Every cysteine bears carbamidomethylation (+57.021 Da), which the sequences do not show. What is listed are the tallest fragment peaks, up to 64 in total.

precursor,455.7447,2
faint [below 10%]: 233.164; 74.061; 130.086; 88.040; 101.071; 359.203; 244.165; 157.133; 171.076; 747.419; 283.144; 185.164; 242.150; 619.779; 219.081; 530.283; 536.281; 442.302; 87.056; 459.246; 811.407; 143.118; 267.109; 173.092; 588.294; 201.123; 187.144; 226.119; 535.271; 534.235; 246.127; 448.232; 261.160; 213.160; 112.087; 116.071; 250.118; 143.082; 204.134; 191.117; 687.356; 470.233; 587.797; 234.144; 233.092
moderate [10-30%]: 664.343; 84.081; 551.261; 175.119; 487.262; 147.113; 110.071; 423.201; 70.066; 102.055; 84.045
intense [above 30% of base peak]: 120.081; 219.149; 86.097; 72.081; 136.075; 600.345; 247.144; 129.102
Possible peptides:
1) VFLQTM[Oxidation]R [0.99]
Mods: oxidation on M6 | Molecular formula: C40H67N11O11S | Mass error: +0.7 ppm | Backbone bonds with an ion: 5 of 6 | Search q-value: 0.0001 | Measured neutral mass: 909.475 Da | Order not shown by the fragments: T5-M6
Annotated peaks: 175.119: y1; 423.201: y3; 551.261: y4; 664.343: y5; 811.407: y6; 247.144: b2; 359.203: y3-CH4SO; 487.262: y4-CH4SO; 534.235: y4-NH3; 600.345: y5-CH4SO; 747.419: y6-CH4SO; 219.149: a2; 233.164: int FL-CO; 242.150: int LQ; 261.160: int FL; 72.081: immonium V; 74.061: immonium T; 84.045: immonium Q-NH3; 86.097: immonium L/I; 101.071: immonium Q; 112.087: immonium R-NH3; 120.081: immonium F

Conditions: Species of origin: Nasonia vitripennis. The peptides result from digestion with trypsin. Acquisition was done on Q Exactive HF.